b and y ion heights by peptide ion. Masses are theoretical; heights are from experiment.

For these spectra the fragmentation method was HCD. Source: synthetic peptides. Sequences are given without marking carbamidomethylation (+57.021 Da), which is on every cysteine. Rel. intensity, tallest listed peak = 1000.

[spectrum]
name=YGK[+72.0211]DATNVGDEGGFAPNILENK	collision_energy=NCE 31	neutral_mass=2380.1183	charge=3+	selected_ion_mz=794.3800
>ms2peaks
131.081/4 y2++
147.113/96 y1
211.108/1 b3++
221.092/22 b2
261.156/232 y2
354.664/2 b6++
390.198/198 y3
411.685/2 b7++
414.235/316 y7++
421.208/176 b3
449.753/95 y8++
461.219/44 b8++
489.730/3 b9++
503.282/357 y4
536.235/146 b4
547.243/9 b10++
607.272/85 b5
611.765/5 b11++
616.366/115 y5
640.276/14 b12++
668.786/9 b13++
708.320/64 b6
730.409/82 y6
777.839/5 b15++
780.389/30 y15++
822.363/176 b7
827.462/1000 y7
898.499/438 y8
921.431/186 b8
939.929/5 b18++
978.453/19 b9
996.471/5 b19++
1045.568/107 y9
1093.480/60 b10
1102.589/68 y10
1159.611/121 y11
1222.522/16 b11
1288.653/43 y12
1336.565/70 b13
1403.680/23 y13
1460.702/34 y14
1483.634/11 b14
1554.671/12 b15

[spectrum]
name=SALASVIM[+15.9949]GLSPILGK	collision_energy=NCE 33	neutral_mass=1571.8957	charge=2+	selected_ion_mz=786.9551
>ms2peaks
147.113/133 y1
159.076/332 b2
204.134/463 y2
272.160/778 b3
317.218/571 y3
343.198/202 b4
430.230/116 b5
430.302/49 y4
466.268/122 y9++
522.810/57 y10++
527.355/1000 y5
529.298/109 b6
614.387/512 y6
727.471/57 y7
784.493/645 y8
931.528/576 y9
1044.612/710 y10
1143.681/157 y11
1230.713/322 y12
1301.750/169 y13

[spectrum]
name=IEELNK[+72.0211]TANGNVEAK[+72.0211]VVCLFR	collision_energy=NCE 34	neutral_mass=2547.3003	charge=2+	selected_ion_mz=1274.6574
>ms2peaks
175.119/894 y1
243.134/928 b2
322.187/374 y2
372.177/1000 b3
435.271/486 y3
599.304/153 b5
799.420/244 b6
900.467/95 b7
1463.767/473 y12

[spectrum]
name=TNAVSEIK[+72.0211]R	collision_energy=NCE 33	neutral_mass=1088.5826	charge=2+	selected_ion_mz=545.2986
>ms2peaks
175.119/142 y1
216.098/470 b2
287.135/407 b3
352.701/4 y5++
375.235/45 y2
386.203/20 b4
402.235/4 y6++
473.235/4 b5
488.319/157 y3
602.278/2 b6
617.362/108 y4
704.394/1000 y5
715.362/2 b7
803.462/500 y6
874.499/458 y7
915.478/2 b8
988.542/21 y8

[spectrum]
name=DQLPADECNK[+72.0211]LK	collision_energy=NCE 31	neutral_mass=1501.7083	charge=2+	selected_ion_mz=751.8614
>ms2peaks
147.113/53 y1
244.093/1000 b2
260.197/27 y2
357.177/78 b3
454.230/6 b4
460.313/24 y3
574.356/17 y4
929.367/2 b8